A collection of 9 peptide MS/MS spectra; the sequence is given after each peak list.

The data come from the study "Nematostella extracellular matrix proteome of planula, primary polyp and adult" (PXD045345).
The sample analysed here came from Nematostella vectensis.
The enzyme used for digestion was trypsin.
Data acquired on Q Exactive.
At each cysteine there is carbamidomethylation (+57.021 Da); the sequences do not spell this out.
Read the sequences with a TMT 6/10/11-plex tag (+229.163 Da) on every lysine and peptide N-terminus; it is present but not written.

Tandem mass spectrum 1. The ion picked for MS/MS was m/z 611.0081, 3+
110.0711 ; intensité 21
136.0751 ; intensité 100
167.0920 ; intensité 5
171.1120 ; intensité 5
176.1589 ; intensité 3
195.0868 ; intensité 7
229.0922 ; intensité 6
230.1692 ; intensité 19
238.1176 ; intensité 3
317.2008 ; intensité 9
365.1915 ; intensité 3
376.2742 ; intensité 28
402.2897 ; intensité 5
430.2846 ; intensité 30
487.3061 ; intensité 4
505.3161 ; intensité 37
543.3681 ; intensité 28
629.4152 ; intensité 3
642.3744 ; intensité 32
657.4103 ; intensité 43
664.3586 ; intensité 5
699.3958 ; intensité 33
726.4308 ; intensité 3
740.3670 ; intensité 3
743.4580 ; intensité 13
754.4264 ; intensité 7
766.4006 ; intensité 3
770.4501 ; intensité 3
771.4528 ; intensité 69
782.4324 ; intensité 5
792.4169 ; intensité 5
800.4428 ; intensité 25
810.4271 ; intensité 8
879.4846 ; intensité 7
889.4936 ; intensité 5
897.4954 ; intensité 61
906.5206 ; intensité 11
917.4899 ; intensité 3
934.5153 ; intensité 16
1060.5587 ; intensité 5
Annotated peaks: 136.0751 -> immonium Y | 771.4528 -> b_5 | 897.4954 -> y_6 | 657.4103 -> b_4 | 505.3161 -> y_2 | 699.3958 -> y_4 | 642.3744 -> y_3 | 430.2846 -> b_2 | 376.2742 -> y_1 | 543.3681 -> b_3 | 800.4428 -> y_5 | 110.0711 -> immonium H | 230.1692 -> tag ion | 934.5153 -> b_6 | 743.4580 -> a_5 | 906.5206 -> a_6 | 317.2008 -> b_1 | 879.4846 -> y_6-H2O | 195.0868 -> int GH | 754.4264 -> b_5-NH3 | 229.0922 -> int NN | 402.2897 -> a_2 | 167.0920 -> int GH-CO | 782.4324 -> y_5-H2O | 1060.5587 -> y_7 | 487.3061 -> y_2-H2O | 629.4152 -> a_4 | 917.4899 -> b_6-NH3
Peptide: SILNNYPTGHEK
Conf.: 0.99

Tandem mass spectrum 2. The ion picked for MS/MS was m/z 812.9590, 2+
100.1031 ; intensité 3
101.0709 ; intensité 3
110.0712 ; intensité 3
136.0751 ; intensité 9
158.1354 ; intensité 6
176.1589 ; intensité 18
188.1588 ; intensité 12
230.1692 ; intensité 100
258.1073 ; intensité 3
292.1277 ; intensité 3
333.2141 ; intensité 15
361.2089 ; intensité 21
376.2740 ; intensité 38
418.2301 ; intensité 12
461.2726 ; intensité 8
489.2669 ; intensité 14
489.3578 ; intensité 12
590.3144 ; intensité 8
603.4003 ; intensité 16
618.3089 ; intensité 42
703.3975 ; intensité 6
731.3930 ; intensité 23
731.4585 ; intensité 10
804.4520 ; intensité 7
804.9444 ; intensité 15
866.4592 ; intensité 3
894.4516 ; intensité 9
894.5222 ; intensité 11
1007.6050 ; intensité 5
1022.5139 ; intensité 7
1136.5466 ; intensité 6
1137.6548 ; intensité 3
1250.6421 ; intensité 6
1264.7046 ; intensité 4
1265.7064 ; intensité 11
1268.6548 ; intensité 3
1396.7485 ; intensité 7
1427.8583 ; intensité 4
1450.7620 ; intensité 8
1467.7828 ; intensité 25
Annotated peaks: 230.1692 -> tag ion | 618.3089 -> b_4 | 376.2740 -> y_1 | 731.3930 -> b_5 | 361.2089 -> b_1 | 603.4003 -> y_3 | 333.2141 -> a_1 | 489.2669 -> b_3 | 489.3578 -> y_2 | 418.2301 -> b_2 | 894.5222 -> y_5 | 731.4585 -> y_4 | 136.0751 -> immonium Y | 894.4516 -> b_6 | 461.2726 -> a_3 | 590.3144 -> a_4 | 1022.5139 -> b_7 | 703.3975 -> a_5 | 1136.5466 -> b_8 | 1007.6050 -> y_6 | 1264.7046 -> y_9 | 258.1073 -> int GAE | 292.1277 -> int YQ | 866.4592 -> a_6 | 101.0709 -> immonium Q
Peptide: MGAEIYQNLK
Conf.: 0.99

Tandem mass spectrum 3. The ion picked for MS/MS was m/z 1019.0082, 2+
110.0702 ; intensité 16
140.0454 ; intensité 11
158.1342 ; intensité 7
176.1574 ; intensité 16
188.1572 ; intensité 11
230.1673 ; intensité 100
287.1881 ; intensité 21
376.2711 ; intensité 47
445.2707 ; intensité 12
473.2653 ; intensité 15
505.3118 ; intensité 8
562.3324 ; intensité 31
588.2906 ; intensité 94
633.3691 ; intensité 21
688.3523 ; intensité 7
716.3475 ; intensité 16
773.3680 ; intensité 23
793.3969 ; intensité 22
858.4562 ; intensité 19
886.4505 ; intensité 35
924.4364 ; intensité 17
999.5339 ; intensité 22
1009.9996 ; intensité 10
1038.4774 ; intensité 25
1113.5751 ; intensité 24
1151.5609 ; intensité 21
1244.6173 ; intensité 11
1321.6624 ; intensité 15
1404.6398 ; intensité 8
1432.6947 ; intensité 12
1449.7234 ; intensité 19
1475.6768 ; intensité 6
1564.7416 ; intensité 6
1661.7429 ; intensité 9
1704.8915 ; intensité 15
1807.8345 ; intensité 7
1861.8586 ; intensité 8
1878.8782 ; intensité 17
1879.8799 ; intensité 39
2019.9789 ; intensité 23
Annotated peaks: 230.1673 -> tag ion | 588.2906 -> b_3 | 376.2711 -> y_1 | 886.4505 -> b_6 | 562.3324 -> y_3 | 1038.4774 -> y_7 | 1113.5751 -> b_8 | 773.3680 -> b_5 | 793.3969 -> y_5 | 999.5339 -> b_7 | 633.3691 -> y_4 | 1151.5609 -> y_8 | 287.1881 -> b_1 | 858.4562 -> a_6 | 1449.7234 -> y_11 | 924.4364 -> y_6 | 716.3475 -> b_4 | 1321.6624 -> y_10 | 473.2653 -> b_2 | 445.2707 -> a_2 | 1432.6947 -> y_11-NH3 | 1244.6173 -> b_9 | 1009.9996 -> parent-H2O++ | 1661.7429 -> b_13 | 505.3118 -> y_2 | 1404.6398 -> b_10 | 688.3523 -> a_4 | 1475.6768 -> b_11 | 1564.7416 -> y_12
Peptide: GWDQGLLNMCAGEK
Conf.: 0.99

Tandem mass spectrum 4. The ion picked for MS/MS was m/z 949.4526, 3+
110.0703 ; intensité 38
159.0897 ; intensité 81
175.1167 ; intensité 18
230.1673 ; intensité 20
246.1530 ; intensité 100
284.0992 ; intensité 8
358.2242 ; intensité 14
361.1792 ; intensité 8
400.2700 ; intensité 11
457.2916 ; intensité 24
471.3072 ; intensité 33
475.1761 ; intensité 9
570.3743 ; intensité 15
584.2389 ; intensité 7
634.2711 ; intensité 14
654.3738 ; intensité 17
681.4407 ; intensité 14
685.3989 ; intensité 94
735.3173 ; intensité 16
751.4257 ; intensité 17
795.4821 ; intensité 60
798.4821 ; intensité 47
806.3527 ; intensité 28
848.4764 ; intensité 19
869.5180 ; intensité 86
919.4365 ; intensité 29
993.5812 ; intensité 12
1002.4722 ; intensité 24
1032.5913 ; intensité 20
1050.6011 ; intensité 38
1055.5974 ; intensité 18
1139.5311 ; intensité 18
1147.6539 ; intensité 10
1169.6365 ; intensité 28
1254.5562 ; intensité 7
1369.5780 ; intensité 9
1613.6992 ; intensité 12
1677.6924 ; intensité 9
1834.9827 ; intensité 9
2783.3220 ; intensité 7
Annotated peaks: 246.1530 -> y_2 | 685.3989 -> b_5 | 869.5180 -> b_7 | 159.0897 -> immonium W | 798.4821 -> b_6 | 110.0703 -> immonium H | 919.4365 -> y_9 | 1169.6365 -> b_9 | 806.3527 -> y_8 | 457.2916 -> b_3 | 1002.4722 -> y_10-CH4SO | 230.1673 -> tag ion | 175.1167 -> y_1 | 1139.5311 -> y_11-CH4SO | 1055.5974 -> b_8 | 735.3173 -> y_7 | 570.3743 -> b_4 | 358.2242 -> b_2 | 634.2711 -> y_6 | 1613.6992 -> y_15-CH4SO | 475.1761 -> int PFDD | 1677.6924 -> y_15 | 1369.5780 -> y_13-CH4SO | 361.1792 -> y_3 | 1254.5562 -> y_12-CH4SO
Peptide: GAVLDLAWNPFDDHM(ox)IATGSEDAR
Conf.: 0.99

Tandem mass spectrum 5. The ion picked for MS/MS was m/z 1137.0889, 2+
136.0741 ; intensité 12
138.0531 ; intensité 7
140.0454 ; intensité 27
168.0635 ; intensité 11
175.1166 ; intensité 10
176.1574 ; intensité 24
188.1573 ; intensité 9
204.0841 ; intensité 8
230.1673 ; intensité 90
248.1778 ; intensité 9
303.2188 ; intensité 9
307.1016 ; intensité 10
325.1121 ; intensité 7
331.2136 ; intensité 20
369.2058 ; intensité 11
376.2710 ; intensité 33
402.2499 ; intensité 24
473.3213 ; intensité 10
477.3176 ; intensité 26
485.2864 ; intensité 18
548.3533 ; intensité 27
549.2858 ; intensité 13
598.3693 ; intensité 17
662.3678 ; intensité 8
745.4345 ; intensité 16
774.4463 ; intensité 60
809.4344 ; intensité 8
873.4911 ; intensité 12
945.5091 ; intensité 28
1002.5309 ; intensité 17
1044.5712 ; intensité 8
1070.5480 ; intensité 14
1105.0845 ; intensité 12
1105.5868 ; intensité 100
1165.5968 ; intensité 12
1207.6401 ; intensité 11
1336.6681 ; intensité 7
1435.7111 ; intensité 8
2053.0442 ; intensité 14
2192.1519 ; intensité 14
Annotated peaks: 230.1673 -> tag ion | 774.4463 -> y_5 | 376.2710 -> y_1 | 945.5091 -> y_7 | 548.3533 -> y_3 | 477.3176 -> y_2 | 402.2499 -> b_2 | 331.2136 -> b_1 | 485.2864 -> b_3-CH4SO | 598.3693 -> b_4-CH4SO | 1002.5309 -> b_7-CH4SO | 745.4345 -> b_5-CH4SO | 549.2858 -> b_3 | 873.4911 -> b_6-CH4SO | 1165.5968 -> b_8-CH4SO | 136.0741 -> immonium Y | 1105.0845 -> parent-CH4SO++ | 1207.6401 -> y_9 | 303.2188 -> a_1 | 809.4344 -> b_5 | 1044.5712 -> y_8 | 662.3678 -> b_4 | 1336.6681 -> y_10
Peptide: TAM(ox)LFQEYVGNPEATK
Conf.: 0.99

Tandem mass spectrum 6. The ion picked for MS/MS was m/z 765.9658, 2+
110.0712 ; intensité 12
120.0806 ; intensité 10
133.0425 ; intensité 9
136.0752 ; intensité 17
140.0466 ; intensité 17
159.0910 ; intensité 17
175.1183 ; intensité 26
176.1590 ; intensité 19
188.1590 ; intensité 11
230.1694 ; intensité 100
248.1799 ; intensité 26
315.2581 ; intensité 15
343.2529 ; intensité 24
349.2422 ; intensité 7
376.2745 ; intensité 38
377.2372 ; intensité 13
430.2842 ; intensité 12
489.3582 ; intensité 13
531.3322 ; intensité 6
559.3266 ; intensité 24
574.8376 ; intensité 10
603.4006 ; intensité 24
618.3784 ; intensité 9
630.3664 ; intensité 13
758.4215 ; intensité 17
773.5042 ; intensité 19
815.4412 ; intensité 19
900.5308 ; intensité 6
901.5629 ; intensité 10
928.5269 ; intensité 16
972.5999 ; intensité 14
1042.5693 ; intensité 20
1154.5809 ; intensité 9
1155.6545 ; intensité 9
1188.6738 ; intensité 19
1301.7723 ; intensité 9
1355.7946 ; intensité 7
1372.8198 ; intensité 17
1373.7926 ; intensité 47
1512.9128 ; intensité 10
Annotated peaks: 230.1694 -> tag ion | 376.2745 -> y_1 | 559.3266 -> b_3 | 343.2529 -> b_1 | 603.4006 -> y_3 | 1042.5693 -> b_8 | 773.5042 -> y_5 | 1188.6738 -> y_9 | 815.4412 -> b_6 | 758.4215 -> b_5 | 928.5269 -> b_7 | 315.2581 -> a_1 | 972.5999 -> y_7 | 630.3664 -> b_4 | 489.3582 -> y_2 | 430.2842 -> b_2 | 901.5629 -> y_6 | 1155.6545 -> b_9 | 531.3322 -> a_3 | 900.5308 -> a_7
Peptide: LSEAQGINIK
Conf.: 0.99

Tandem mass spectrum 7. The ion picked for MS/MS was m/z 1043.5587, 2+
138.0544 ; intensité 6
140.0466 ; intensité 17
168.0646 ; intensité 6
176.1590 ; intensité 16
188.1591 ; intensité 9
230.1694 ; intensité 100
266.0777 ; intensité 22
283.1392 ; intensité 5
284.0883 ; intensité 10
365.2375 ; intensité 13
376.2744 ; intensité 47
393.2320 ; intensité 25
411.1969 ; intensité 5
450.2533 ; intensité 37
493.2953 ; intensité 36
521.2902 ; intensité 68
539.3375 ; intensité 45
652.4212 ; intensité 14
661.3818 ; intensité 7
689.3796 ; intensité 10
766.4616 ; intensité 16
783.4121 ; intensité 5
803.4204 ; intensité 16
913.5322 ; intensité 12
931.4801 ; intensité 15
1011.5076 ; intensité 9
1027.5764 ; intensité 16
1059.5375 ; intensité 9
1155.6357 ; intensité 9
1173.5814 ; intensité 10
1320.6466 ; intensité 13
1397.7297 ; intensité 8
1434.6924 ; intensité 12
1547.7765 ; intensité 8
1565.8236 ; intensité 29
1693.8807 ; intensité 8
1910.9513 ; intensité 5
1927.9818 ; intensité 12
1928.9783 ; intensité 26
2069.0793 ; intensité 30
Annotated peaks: 230.1694 -> tag ion | 521.2902 -> b_3 | 376.2744 -> y_1 | 539.3375 -> y_2 | 450.2533 -> b_2 | 493.2953 -> a_3 | 1565.8236 -> y_11 | 393.2320 -> b_1 | 803.4204 -> b_6 | 1027.5764 -> y_6 | 766.4616 -> y_4 | 931.4801 -> b_7 | 652.4212 -> y_3 | 365.2375 -> a_1 | 1320.6466 -> b_10 | 913.5322 -> y_5 | 1434.6924 -> b_11 | 689.3796 -> b_5 | 1173.5814 -> b_9 | 1155.6357 -> y_7 | 1059.5375 -> b_8 | 1547.7765 -> b_12 | 1693.8807 -> y_13 | 1397.7297 -> y_9 | 661.3818 -> a_5 | 411.1969 -> int PANQ | 283.1392 -> int PAN | 783.4121 -> y_11++
Peptide: YGAPANQQNFNIYK
Conf.: 0.99

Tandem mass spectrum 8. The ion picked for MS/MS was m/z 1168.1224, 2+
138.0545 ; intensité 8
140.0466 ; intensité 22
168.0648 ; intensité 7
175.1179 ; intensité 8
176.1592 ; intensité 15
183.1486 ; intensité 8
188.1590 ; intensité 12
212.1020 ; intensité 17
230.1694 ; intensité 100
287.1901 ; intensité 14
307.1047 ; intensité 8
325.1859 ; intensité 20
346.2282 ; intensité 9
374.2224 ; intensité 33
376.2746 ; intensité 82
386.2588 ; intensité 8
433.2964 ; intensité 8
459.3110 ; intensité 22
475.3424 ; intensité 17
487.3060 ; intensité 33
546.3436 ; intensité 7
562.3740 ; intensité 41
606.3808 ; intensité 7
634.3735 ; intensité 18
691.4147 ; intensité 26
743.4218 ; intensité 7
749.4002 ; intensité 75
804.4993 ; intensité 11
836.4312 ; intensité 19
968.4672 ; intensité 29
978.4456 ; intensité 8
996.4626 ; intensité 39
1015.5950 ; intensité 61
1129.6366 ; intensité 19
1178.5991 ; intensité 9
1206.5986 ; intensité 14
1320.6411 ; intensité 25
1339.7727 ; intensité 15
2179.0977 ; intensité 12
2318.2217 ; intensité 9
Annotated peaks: 230.1694 -> tag ion | 376.2746 -> y_1 | 749.4002 -> b_5 | 1015.5950 -> y_7 | 562.3740 -> y_3 | 996.4626 -> b_7 | 487.3060 -> b_3 | 374.2224 -> b_2 | 968.4672 -> a_7 | 691.4147 -> y_4 | 1320.6411 -> b_10 | 459.3110 -> a_3 | 325.1859 -> int PIN | 1129.6366 -> y_8 | 836.4312 -> b_6 | 634.3735 -> b_4 | 475.3424 -> y_2 | 212.1020 -> int NP | 1339.7727 -> y_10 | 1206.5986 -> b_9 | 287.1901 -> b_1 | 804.4993 -> y_5 | 1178.5991 -> a_9 | 346.2282 -> a_2 | 978.4456 -> b_7-H2O | 606.3808 -> a_4
Peptide: GSIFDSCPINPNIESVK
Conf.: 0.99

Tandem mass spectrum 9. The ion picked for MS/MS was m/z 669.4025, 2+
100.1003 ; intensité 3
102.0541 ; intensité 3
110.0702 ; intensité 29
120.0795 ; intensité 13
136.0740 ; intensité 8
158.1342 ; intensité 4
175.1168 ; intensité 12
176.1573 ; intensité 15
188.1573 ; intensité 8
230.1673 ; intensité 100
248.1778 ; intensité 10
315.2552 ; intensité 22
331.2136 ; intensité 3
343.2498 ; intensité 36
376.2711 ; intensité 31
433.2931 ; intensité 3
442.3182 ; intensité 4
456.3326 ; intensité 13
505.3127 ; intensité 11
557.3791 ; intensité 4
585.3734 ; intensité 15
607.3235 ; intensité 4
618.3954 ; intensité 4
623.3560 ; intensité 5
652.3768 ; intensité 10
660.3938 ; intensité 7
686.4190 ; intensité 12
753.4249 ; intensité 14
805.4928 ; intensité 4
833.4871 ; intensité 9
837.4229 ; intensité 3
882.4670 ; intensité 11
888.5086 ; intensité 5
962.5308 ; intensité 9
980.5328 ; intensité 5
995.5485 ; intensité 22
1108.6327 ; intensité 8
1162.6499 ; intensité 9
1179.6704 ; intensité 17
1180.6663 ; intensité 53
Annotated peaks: 230.1673 -> tag ion | 343.2498 -> b_1 | 376.2711 -> y_1 | 995.5485 -> y_6 | 315.2552 -> a_1 | 585.3734 -> b_3 | 753.4249 -> y_4 | 120.0795 -> immonium F | 456.3326 -> b_2 | 686.4190 -> b_4 | 882.4670 -> y_5 | 505.3127 -> y_2 | 652.3768 -> y_3 | 962.5308 -> b_6 | 833.4871 -> b_5 | 660.3938 -> parent-H2O++ | 805.4928 -> a_5 | 557.3791 -> a_3 | 102.0541 -> immonium E
Peptide: ILETFEK
Conf.: 0.99